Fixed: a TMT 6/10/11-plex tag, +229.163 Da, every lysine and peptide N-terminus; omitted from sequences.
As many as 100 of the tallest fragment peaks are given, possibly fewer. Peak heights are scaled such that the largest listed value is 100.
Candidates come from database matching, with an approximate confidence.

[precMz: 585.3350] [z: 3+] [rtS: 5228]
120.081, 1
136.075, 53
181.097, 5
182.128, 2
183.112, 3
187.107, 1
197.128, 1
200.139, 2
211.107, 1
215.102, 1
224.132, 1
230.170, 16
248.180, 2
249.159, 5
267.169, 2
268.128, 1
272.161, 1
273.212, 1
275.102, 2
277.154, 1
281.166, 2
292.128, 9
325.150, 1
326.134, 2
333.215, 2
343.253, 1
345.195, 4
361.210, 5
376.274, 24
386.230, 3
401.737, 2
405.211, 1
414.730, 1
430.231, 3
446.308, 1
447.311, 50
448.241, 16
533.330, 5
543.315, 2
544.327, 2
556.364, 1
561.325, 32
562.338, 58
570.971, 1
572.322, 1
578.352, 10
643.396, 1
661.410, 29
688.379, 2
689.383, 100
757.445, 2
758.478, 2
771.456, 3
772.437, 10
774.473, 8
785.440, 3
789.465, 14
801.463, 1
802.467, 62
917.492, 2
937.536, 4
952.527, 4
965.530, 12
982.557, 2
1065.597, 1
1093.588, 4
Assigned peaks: y1 +K at 376.274, y2 +A at 447.311, y3 +D at 562.338, y4 +V at 661.410, y5 +Q at 789.465, y6 +Y at 952.527, b1 +M at 361.210, b2 +S at 448.241, b3 +L at 561.325, b4 +Q at 689.383, b5 +L at 802.467, b6 +Y at 965.530, b7 +Q at 1093.588, y3-H2O at 544.327, y4-H2O at 643.396, y5-H2O at 771.456, y5-NH3 at 772.437, y5-H2O²⁺ at 386.230, b2-H2O at 430.231, b3-H2O at 543.315, b5-NH3 at 785.440, a1 at 333.215, a3 at 533.330, a5 at 774.473, a6 at 937.536, a7 at 1065.597, int VD-CO at 187.107, int VD at 215.102, int LY-CO at 249.159, int LY at 277.154, int YQ at 292.128, int QLY at 405.211, immonium Y at 136.075, cleaved tag at 230.170
Peptide: MSLQLYQVDAK 99%
Modified residues: only the fixed ones; Formula: C73[13C]8H134N16[15N]2O22S; Explained intensity: 89%; Protein: non-specific serine/threonine protein kinase (AMPKalpha, Q5U118); Protein positions: 511-521; Organism: Drosophila melanogaster; Observed mass: 1752.983 Da; Order not shown by the fragments: none

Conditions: Sample origin: Drosophila melanogaster. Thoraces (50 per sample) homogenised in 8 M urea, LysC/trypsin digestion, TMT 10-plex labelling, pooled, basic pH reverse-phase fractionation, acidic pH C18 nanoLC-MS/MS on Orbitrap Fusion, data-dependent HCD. Experimental condition: run type: fraction series; strain: w1118; material: thorax (skeletal muscle), male; mixed conditions: age 1 week and 8 weeks; fraction: 5. Proteins were digested with trypsin. Tandem mass spectra were obtained on Orbitrap Fusion by means of HCD fragmentation.